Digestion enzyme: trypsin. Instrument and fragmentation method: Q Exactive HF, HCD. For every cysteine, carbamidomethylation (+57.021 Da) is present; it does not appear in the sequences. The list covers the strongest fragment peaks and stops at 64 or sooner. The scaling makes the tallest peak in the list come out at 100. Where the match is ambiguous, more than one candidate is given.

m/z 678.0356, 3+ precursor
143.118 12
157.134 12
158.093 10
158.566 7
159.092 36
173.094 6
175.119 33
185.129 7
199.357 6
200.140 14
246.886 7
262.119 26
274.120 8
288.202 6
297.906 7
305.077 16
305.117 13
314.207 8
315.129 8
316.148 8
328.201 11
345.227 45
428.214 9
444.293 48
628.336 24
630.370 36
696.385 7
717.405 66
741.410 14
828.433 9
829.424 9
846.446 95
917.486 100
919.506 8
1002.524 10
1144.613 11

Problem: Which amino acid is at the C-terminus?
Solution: Arginine (R).

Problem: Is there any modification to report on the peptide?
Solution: No, nothing to report.

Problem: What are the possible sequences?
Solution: LAQDSLLFNLAESWVGLR
Chance of being right: 99%

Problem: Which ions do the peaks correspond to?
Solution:
y_8: 917.49
y_7: 846.45
y_6: 717.41
y_4: 444.29
y_3: 345.23
Imm-W: 159.09
y_5: 630.37
y_1: 175.12
internal FN: 262.12
b_6: 628.34
b_7: 741.41
a_2: 157.13
y_3-NH3: 328.20
y_10: 1144.61
y_1-NH3: 158.09
b_9: 1002.52
y_7-NH3: 829.42
y_7-H2O: 828.43
b_4: 428.21
internal SLL: 314.21
internal SW: 274.12
internal AQD: 315.13
b_2: 185.13
y_2: 288.20

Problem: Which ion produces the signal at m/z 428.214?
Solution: At m/z 428.214: b_4, corresponding to the first 4 residues (LAQD), charge 1+.

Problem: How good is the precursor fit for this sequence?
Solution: theoretical_mz=678.0336; error=+3.0 ppm.

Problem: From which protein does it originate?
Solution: Coatomer subunit epsilon (SMACR_02690, A0A8S9A5W7), residues 163 to 180.